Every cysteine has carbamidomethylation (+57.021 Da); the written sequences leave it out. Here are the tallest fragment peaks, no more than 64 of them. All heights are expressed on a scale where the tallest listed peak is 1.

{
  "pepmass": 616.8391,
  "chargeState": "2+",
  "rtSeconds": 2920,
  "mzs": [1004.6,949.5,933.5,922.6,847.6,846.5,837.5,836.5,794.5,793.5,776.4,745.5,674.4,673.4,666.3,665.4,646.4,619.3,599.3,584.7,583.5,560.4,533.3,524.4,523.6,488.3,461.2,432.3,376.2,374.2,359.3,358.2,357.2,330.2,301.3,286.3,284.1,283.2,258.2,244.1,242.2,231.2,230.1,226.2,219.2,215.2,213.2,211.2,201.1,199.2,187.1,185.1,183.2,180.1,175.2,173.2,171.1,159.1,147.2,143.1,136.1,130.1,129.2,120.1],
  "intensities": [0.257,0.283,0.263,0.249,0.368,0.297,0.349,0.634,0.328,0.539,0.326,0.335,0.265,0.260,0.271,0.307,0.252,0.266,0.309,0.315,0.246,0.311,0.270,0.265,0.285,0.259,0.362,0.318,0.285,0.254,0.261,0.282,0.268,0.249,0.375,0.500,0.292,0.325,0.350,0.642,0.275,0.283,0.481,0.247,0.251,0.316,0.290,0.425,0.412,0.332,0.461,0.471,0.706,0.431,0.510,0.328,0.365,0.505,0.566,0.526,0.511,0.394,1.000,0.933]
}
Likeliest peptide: SVPLYLVCPGK, 0.98
Mods: only the fixed ones | Error: +0.1 ppm | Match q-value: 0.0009 | Protein: CTCK domain-containing protein (A0A913YBE3) | Protein positions: 431-441 | Taxon: Exaiptasia diaphana | Neutral mass: 1231.664 Da
Peaks accounted for: 129.2 (y1-H2O); 136.1 (imm. Y); 147.2 (y1); 159.1 (a2); 187.1 (b2); 283.2 (y3-H2O); 301.3 (y3); 461.2 (y4); 560.4 (y5 or b5); 673.4 (y6 or b6); 836.5 (y7); 837.5 (y7 iso1); 949.5 (y8)

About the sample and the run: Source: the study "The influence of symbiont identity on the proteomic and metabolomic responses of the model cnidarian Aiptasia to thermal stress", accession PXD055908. Species: Exaiptasia diaphana. The study asks how the identity of the dinoflagellate symbiont (native Breviolum minutum versus non-native Symbiodinium microadriaticum or Durusdinium trenchii) shapes the host proteome and metabolome response of the anemone Aiptasia to heat stress. Inoculated anemones were kept at control temperature or ramped to 32 °C, with 5 replicate jars per symbiont and temperature, and the host fraction was analysed. Sample details: material: host tissue fraction (symbionts removed). The digesting enzyme was trypsin. The mass spectrometer used was Orbitrap Fusion Lumos, with HCD as the fragmentation method. Fragment tolerance: 0.5 m/z.